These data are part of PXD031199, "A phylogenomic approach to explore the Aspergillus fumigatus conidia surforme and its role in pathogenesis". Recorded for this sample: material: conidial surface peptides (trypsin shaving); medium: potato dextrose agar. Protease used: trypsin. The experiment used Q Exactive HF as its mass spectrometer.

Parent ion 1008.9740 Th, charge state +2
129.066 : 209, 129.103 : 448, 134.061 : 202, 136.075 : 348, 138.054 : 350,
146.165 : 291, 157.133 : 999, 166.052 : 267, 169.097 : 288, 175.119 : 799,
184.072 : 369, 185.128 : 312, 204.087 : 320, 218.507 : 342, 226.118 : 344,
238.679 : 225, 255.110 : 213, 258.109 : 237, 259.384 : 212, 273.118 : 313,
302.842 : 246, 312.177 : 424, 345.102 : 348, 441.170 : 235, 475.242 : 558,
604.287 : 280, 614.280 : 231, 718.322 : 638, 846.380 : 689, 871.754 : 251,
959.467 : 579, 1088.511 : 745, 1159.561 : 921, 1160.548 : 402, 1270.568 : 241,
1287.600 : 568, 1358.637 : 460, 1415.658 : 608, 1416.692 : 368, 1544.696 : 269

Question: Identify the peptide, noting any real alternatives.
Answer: AIGSGSEGAQAELQNEYHR, probability 99%

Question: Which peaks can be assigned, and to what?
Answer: 129.066 (internal GA), 136.075 (imm Y), 157.133 (a_2), 175.119 (y_1), 185.128 (b_2), 258.109 (internal EGA), 312.177 (y_2), 475.242 (y_3), 604.287 (y_4), 718.322 (y_5), 846.380 (y_6), 959.467 (y_7), 1088.511 (y_8), 1159.561 (y_9), 1270.568 (y_10-NH3), 1287.600 (y_10), 1358.637 (y_11), 1415.658 (y_12), 1544.696 (y_13)

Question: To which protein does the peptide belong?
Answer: Proteasome subunit alpha type (ABL_00903, A0A117DVE1, Aspergillus niger), residues 183 to 201; the same sequence is also encoded elsewhere (other genes: 4).

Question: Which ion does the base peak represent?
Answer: Ion a_2 is the peak at m/z 157.133: the first 2 residues (AI), charge 1+, minus CO.